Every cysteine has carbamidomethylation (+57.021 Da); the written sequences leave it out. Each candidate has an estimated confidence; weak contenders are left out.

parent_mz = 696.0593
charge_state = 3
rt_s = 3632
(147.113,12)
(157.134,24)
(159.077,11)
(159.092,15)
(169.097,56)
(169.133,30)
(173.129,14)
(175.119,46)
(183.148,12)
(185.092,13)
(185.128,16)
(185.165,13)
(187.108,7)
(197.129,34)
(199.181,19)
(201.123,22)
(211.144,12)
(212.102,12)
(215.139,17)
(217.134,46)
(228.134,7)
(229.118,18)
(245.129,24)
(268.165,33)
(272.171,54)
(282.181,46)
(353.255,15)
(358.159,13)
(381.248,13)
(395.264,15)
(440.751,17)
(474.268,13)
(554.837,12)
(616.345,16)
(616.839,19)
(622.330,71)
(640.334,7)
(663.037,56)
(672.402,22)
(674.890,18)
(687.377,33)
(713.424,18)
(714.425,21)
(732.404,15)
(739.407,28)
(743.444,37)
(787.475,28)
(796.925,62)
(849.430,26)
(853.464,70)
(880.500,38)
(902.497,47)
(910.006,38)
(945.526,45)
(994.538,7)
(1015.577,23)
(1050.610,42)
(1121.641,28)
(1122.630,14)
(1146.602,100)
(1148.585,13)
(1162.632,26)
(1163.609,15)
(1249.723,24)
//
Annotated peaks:
y1 +R	175.119
y6	672.402
y7 +A	743.444
y8 +H	880.500
y8^2+	440.751
y10 +GL	1050.610
y11 +A	1121.641
y13^2+ +VQ	674.890
y14^2+ +E	739.407
y15^2+ +D	796.925
y16^2+ +L	853.464
y17^2+ +L	910.006
y18^2+ +A	945.526
y19^3+ +P	663.037
b2 +VP	197.129
b3 +A	268.165
b4 +L	381.248
y12-H2O^2+	616.345
y12-NH3^2+	616.839
a2	169.133
a4	353.255
PAL internal	282.181
LDE internal	358.159
PALL internal	395.264
Proposed peptide: VPALLDEVQAGLHAEALALR (0.99)
Mods: none
Chemical formula: C93H156N26O28
Monoisotopic mass: 2085.1582 Da
Matched intensity: 45%
Backbone bonds with an ion: 13 of 19
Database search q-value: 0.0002
Protein: Proline--tRNA ligase (proS, Q0RBM4)
Protein's organism: Frankia alni
Observed mass: 2085.156 Da
Residues whose order the peaks leave open: V8-Q9, G11-L12, E15-L19

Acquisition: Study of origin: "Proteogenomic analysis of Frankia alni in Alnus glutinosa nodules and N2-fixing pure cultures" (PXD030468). The sample was prepared from Frankia alni. Peptides were generated by digestion with trypsin. Measurements were performed with Q Exactive HF as the instrument.